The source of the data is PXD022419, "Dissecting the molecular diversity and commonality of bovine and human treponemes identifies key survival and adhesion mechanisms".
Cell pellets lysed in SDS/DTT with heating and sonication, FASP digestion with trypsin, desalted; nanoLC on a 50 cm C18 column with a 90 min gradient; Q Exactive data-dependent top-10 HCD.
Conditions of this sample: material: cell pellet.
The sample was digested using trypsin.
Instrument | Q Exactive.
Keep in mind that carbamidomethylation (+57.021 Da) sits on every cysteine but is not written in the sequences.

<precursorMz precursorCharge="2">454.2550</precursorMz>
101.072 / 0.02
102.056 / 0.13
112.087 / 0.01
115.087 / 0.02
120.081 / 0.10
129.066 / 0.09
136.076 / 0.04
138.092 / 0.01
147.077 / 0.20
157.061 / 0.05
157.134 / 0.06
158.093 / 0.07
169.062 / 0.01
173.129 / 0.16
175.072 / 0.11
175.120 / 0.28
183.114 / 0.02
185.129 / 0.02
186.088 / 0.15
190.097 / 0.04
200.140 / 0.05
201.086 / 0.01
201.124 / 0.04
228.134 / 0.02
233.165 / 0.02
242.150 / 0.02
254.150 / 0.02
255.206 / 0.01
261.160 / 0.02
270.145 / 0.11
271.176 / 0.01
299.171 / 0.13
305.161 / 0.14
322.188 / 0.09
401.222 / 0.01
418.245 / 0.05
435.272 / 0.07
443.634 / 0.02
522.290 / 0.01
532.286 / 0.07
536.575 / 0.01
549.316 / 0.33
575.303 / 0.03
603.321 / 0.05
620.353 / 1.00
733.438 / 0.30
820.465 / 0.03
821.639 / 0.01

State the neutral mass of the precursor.
906.495 Da = 2 × (m/z − 1.00728).

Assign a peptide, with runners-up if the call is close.
SSIANLFR 0.99

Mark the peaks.
y5+ (620.353); y4+ (549.316); y6+ (733.438); y1+ (175.120); a2+ (147.077); SI-CO internal (173.129); AN internal (186.088); y2-NH3+ (305.161); IAN internal (299.171); b2+ (175.072); b3-H2O+ (270.145); imm(F) (120.081); y2+ (322.188); y4-NH3+ (532.286); y1-NH3+ (158.093); y3+ (435.272); IA-CO internal (157.134); y3-NH3+ (418.245); b2-H2O+ (157.061); y5-NH3+ (603.321); NL-CO internal (200.140); SI internal (201.124); y7+ (820.465); NL internal (228.134); IA internal (185.129); LF-CO internal (233.165); SI-H2O internal (183.114); LF internal (261.160); imm(R-NH3) (112.087)

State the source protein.
BIG2 domain-containing protein (HMPREF9195_00010, A0AA87TFW0, Treponema medium), residues 615 to 622.

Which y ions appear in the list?
y1, y2, y3, y4, y5, y6 and y7.

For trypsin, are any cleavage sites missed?
No site was missed.

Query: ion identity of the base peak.
At m/z 620.353: y5+, corresponding to the last 5 residues (ANLFR), charge 1+.